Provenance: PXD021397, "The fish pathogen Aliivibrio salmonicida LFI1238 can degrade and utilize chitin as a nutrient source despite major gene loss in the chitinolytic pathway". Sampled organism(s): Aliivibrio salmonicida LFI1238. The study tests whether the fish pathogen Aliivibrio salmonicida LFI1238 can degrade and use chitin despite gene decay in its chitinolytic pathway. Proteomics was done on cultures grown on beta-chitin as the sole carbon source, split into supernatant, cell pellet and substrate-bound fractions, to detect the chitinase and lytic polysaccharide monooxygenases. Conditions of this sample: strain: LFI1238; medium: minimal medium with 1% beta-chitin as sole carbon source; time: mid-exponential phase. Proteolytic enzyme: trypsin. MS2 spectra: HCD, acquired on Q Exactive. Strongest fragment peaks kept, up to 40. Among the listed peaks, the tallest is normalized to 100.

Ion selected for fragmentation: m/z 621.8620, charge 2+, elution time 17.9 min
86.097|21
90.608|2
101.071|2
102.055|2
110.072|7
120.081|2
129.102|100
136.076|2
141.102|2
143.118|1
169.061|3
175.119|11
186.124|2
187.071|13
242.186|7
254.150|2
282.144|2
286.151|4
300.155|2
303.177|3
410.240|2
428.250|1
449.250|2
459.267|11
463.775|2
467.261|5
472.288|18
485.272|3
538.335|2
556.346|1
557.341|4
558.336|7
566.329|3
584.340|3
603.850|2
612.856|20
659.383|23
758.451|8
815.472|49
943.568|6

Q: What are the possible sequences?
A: EGLKGVTVGVQR
Chance of being right: 0.99

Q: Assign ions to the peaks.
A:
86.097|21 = imm. L/I
90.608|2 = unknown
101.071|2 = imm. Q
102.055|2 = a1
110.072|7 = unknown
120.081|2 = unknown
129.102|100 = unknown
136.076|2 = unknown
141.102|2 = unknown
143.118|1 = unknown
169.061|3 = b2-H2O
175.119|11 = y1
186.124|2 = internal KG
187.071|13 = b2
242.186|7 = internal LK
254.150|2 = unknown
282.144|2 = b3-H2O
286.151|4 = y2-NH3
300.155|2 = b3
303.177|3 = y2
410.240|2 = b4-H2O
428.250|1 = b4
449.250|2 = unknown
459.267|11 = y4
463.775|2 = y9-NH3^2
467.261|5 = b5-H2O
472.288|18 = y9^2
485.272|3 = b5
538.335|2 = unknown
556.346|1 = a6
557.341|4 = y11^2
558.336|7 = y5
566.329|3 = b6-H2O
584.340|3 = b6
603.850|2 = unknown
612.856|20 = prec-H2O^2
659.383|23 = y6
758.451|8 = y7
815.472|49 = y8
943.568|6 = y9

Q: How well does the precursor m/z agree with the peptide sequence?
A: Calculated m/z 621.8619 implies an error of +0.2 ppm.

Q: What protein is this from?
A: Arginine/ornithine periplasmic binding protein-dependent transporter (aotJ, B6EH61), residues 128 to 139.